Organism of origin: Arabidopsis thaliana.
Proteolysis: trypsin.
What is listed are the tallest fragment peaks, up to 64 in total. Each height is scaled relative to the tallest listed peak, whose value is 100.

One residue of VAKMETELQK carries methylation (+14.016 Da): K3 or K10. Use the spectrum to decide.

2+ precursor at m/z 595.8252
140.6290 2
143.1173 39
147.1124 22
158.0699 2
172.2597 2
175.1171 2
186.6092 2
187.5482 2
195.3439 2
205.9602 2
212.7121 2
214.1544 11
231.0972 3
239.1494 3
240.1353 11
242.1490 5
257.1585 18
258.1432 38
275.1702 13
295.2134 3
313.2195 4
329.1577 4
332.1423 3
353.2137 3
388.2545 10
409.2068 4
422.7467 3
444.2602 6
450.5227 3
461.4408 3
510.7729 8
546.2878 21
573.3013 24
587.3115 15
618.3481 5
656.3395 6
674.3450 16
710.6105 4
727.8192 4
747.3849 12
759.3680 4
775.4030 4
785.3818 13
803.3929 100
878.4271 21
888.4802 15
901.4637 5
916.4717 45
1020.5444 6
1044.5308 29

So it is K3: VAK(me)METELQK. Fits K3, not K10: b7 at 803.3929, b8 at 916.4717 and b9 at 1044.5308.

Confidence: strong, 90%
Ions assigned:
- a2, 143.1173
- y1, 147.1124
- internal AK(me), 214.1544
- internal ET, 231.0972
- internal LQ, 242.1490
- y2-H2O, 257.1585
- y2-NH3, 258.1432
- y2, 275.1702
- b3-H2O, 295.2134
- b3, 313.2195
- y3, 388.2545
- b4, 444.2602
- y8^2, 510.7729
- y9^2, 546.2878
- b5, 573.3013
- precursor-NH3^2, 587.3115
- y5, 618.3481
- b6-H2O, 656.3395
- b6, 674.3450
- y6, 747.3849
- a7, 775.4030
- b7-H2O, 785.3818
- b7, 803.3929
- y7, 878.4271
- a8, 888.4802
- b8, 916.4717
- y8, 1020.5444
- b9, 1044.5308